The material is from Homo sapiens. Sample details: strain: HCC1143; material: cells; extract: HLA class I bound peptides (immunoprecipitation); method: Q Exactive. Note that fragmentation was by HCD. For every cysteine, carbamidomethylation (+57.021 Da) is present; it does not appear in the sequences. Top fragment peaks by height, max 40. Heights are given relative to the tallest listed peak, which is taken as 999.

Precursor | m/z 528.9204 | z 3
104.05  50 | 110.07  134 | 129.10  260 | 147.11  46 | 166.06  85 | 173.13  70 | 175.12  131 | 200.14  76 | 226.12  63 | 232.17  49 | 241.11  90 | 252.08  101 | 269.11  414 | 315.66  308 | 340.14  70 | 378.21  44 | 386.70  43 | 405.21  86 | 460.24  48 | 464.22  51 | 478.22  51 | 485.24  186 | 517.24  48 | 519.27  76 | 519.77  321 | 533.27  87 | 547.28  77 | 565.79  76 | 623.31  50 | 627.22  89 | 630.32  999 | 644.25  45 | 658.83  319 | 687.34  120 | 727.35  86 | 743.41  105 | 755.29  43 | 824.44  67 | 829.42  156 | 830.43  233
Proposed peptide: MHADGDKSLPQTER, 0.99
Mods: none
Mass error: +2.0 ppm
Bond coverage: 11 of 13
Source protein: AN1-type zinc finger protein 1 (ZFAND1, Q8TCF1)
Location: 150-163
Species: Homo sapiens
Precursor neutral mass: 1583.739 Da
Stretches of unproven order: G5-D6, T12-E13
Fragment ions: y5 = 630.32, b2 = 269.11, y12(2+) = 658.83, y5(2+) = 315.66, y7 = 830.43, y13(3+) = 485.24, immonium H = 110.07, y1 = 175.12, y6 = 743.41, a2 = 241.11, b6 = 627.22, y4 = 533.27, y13(2+) = 727.35, y3 = 405.21, y10(2+) = 565.79, b3 = 340.14, int(PQ) = 226.12, b9(2+) = 478.22, y11(2+) = 623.31, immonium M = 104.05